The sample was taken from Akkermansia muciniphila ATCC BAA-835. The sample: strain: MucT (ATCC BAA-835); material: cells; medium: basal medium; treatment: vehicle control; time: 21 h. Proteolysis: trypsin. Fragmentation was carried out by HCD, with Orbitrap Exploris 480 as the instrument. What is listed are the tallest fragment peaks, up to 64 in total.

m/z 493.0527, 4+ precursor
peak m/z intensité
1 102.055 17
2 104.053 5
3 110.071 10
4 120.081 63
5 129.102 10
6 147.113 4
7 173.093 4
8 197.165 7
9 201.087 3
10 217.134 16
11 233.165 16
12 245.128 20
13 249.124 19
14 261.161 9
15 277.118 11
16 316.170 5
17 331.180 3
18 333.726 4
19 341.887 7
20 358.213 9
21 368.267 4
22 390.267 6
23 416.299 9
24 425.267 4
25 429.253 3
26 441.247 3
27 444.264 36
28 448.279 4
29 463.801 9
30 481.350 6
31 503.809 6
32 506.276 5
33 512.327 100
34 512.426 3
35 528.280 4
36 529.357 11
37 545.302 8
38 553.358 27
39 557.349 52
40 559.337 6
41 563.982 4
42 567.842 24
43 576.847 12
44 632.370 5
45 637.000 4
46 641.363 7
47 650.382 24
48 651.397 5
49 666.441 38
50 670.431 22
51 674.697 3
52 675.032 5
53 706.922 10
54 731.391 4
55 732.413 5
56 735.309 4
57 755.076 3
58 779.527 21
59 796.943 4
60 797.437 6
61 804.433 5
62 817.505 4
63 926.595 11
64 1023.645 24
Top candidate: KMALILFEPFIIHRLK
P(correct): 99%
PTMs: none
Formula: C96H157N23O19S
Calculated mass: 1968.1747 Da
Precursor error: +3.6 ppm
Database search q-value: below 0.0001
Species: Akkermansia muciniphila
Observed mass: 1968.182 Da
Peak labels: 102.06 (immonium E), 104.05 (immonium M), 110.07 (immonium H), 120.08 (immonium F), 129.10 (y1-18), 147.11 (y1), 217.13 (int PF-28), 233.17 (int LF-28), 245.13 (int PF), 249.12 (int FE-28), 261.16 (int LF), 277.12 (int FE), 316.17 (int MAL), 331.18 (b3), 333.73 (y5^2+), 341.89 (y8^3+), 358.21 (int PFI), 390.27 (y6^2+), 416.30 (y3), 429.25 (int MALI), 444.26 (b4), 463.80 (y7^2+), 503.81 (y8-17^2+), 512.33 (y8^2+), 529.36 (a5), 553.36 (y4), 557.35 (b5), 567.84 (y9-18^2+), 576.85 (y9^2+), 650.38 (y10^2+), 666.44 (y5), 670.43 (b6), 706.92 (y11^2+), 779.53 (y6), 817.51 (b7), 926.60 (y7), 1023.65 (y8)